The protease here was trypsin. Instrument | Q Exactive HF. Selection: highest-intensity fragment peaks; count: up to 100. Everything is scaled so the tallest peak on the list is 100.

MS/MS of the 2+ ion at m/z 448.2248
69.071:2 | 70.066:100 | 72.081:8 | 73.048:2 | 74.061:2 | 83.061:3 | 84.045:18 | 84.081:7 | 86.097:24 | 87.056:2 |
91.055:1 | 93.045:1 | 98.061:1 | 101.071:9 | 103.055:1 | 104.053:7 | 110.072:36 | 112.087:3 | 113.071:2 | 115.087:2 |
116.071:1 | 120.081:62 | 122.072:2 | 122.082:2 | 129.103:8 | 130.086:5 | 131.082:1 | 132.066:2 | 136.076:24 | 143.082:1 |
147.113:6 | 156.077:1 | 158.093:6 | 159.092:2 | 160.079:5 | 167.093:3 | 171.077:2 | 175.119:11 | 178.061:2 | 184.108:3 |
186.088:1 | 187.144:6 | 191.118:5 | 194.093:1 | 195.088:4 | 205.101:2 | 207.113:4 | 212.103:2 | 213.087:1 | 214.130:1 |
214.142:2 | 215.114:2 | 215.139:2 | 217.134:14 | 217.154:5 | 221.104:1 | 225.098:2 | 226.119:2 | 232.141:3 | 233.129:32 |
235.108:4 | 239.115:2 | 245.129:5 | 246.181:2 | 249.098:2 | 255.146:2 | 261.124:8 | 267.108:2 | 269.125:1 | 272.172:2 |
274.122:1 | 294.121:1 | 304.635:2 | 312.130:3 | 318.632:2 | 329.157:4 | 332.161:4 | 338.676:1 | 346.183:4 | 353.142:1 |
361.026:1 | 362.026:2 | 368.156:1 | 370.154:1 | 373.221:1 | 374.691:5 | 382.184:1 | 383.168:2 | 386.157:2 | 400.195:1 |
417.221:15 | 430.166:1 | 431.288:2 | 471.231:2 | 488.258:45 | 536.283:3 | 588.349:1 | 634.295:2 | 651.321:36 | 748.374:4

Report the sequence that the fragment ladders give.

Taking the precursor at m/z 448.2248 with its charge of 2+, we get a neutral mass of 894.435 Da.

Series: y; read from: C-terminus; start: water plus a proton (19.018):
y1 175.119: +156.101 = R
y2 232.141: +57.022 = G
y3 346.183: +114.042 = N
y4 417.221: +71.038 = A
y5 488.258: +71.037 = A
y6 651.321: +163.063 = Y
y7 748.374: +97.053 = P
From the last y ion to the whole peptide (MH+): 147.07 = F

The assignment is FPYAANGR, and calculation gives its mass as 894.435 Da.

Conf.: firm
Interpreted peaks: P immonium = 70.066 | N immonium = 87.056 | R-NH3 immonium = 112.087 | AA-CO internal = 115.087 | F immonium = 120.081 | Y immonium = 136.076 | AA internal = 143.082 | y1-NH3 = 158.093 | y1 = 175.119 | AN internal = 186.088 | YA-CO internal = 207.113 | y2-H2O = 214.130 | y2-NH3 = 215.114 | a2 = 217.134 | y2 = 232.141 | PY-CO internal = 233.129 | YA internal = 235.108 | b2 = 245.129 | PY internal = 261.124 | y3-NH3 = 329.157 | PYA internal = 332.161 | y3 = 346.183 | y7++ = 374.691 | y4-NH3 = 400.195 | y4 = 417.221 | y5-NH3 = 471.231 | y5 = 488.258 | y6-NH3 = 634.295 | y6 = 651.321 | y7 = 748.374